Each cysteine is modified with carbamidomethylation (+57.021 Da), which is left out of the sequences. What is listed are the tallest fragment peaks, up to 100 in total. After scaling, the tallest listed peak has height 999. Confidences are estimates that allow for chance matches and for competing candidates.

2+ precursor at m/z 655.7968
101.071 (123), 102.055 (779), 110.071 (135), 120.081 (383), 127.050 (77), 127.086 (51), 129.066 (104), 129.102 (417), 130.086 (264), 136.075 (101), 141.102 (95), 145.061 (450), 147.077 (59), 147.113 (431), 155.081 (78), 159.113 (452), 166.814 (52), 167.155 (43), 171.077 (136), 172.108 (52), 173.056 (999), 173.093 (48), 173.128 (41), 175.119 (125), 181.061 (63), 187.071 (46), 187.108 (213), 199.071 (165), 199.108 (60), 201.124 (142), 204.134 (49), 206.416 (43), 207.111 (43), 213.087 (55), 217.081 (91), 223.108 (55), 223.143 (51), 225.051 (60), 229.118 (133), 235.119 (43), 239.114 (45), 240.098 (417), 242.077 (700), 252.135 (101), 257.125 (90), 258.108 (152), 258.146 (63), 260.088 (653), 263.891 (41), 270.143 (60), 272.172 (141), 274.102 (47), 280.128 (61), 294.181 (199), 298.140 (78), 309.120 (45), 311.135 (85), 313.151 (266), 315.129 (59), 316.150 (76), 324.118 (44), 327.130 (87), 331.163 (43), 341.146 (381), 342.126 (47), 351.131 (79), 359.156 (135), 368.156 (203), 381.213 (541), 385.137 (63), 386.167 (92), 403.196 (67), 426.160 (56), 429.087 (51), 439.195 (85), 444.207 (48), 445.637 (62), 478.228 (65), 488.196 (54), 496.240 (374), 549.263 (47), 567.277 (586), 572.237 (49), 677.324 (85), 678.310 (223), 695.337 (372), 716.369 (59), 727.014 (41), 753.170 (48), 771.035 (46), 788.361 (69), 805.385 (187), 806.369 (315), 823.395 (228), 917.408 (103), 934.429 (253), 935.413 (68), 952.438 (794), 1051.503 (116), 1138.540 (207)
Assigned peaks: 173.056 is b1+ | 952.438 is y8+ | 102.055 is immonium E | 242.077 is b2-H2O+ | 260.088 is b2+ | 567.277 is y5+ | 381.213 is y3+ | 159.113 is int(SV-CO) | 145.061 is a1+ | 147.113 is y1+ | 129.102 is y1-H2O+ | 240.098 is int(EQ-H2O) | 120.081 is immonium F | 341.146 is b3-H2O+ | 496.240 is y4+ | 695.337 is y6+ | 806.369 is y7-NH3+ | 130.086 is y1-NH3+ | 934.429 is y8-H2O+ | 823.395 is y7+ | 678.310 is y6-NH3+ | 187.108 is int(SV) | 1138.540 is y10+ | 368.156 is int(EQQ-H2O) | 294.181 is y2+ | 805.385 is y7-H2O+ | 258.108 is int(EQ) | 201.124 is int(VE-CO) | 359.156 is b3+ | 229.118 is int(VE) | 101.071 is immonium Q | 1051.503 is y9+ | 386.167 is int(EQQ) | 257.125 is int(QQ) | 677.324 is y6-H2O+ | 298.140 is int(SVE-H2O) | 316.150 is int(SVE) | 935.413 is y8-NH3+ | 403.196 is y7-H2O++ | 478.228 is y4-H2O+ | 315.129 is int(QAD) | 488.196 is b4+ | 444.207 is int(SVEQ) | 274.102 is int(ADS) | 549.263 is y5-H2O+ | 187.071 is int(AD) | 331.163 is a3+
Ranking:
1) (carb)-ESVEQQADSFK	secure, 99%
Modifications: carbamylation on the N-terminus; Formula: C54H83N15O23; Calculated mass: 1309.5786 Da; Precursor mass error: +0.3 ppm; Cleavages seen: 10 of 10; Protein match: Dynamin-like GTPase OPA1, mitochondrial (OPA1, O60313); Residues: 558-568; Organism: Homo sapiens; Observed mass: 1309.579 Da

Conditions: This sample is of Homo sapiens origin. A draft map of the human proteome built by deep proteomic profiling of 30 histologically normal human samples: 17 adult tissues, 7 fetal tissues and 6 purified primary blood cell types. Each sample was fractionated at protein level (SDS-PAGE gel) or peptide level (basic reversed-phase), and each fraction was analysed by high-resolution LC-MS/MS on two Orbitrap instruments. Proteins were cut into peptides with trypsin. Ion dissociation was performed by HCD.